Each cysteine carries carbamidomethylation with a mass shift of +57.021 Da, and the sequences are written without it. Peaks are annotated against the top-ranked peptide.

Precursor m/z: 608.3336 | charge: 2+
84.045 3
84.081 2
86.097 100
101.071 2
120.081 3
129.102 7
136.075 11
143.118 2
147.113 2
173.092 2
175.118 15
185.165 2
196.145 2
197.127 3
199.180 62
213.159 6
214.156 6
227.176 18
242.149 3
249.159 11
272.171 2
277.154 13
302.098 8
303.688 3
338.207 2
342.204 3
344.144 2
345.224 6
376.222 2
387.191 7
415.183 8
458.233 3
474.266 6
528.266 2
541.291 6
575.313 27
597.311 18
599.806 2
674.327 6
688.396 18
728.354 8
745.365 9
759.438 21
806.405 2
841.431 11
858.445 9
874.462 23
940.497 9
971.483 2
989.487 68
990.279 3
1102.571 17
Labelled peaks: 175.118 is y_1 +R, 345.224 is y_3 +AV, 474.266 is y_4 +E, 575.313 is y_5 +T, 688.396 is y_6 +I, 759.438 is y_7 +A, 874.462 is y_8 +D, 989.487 is y_9 +D, 1102.571 is y_10 +L, 227.176 is b_2 +IL, 342.204 is b_3 +D, 528.266 is b_5 +DA, 971.483 is y_9-H2O, 199.180 is a_2, 302.098 is internal DDA, 344.144 is internal LDD, 415.183 is internal LDDA, 84.045 is immonium E-H2O, 86.097 is immonium L/I
Putative peptide: ILDDAITEAVR
ID confidence: 0.99
PTMs: none | Calculated mass: 1214.6507 Da | Precursor error: +1.6 ppm | Intensity explained: 70% | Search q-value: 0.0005 | Observed mass: 1214.653 Da
Probable second peptide in the scan: YLVLMPNNPR, 2+, precursor 608.83. Ions: 272.171 is y_2, 277.154 is b_2, 376.222 is b_3, 597.311 is y_5, 728.354 is y_6, 841.431 is y_7, 940.497 is y_8

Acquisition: The sample derives from Burkholderia sp. H5.7(2011). Experimental condition: strain: SRS-46; genome: SAMN08567954; material: cells; treatment: untreated (no uranium); dose: 0 µM uranium; time: 1 day; medium: 4 M medium with 0.04% yeast extract. Digestion protease: trypsin. Mass spectrometer used: Q Exactive.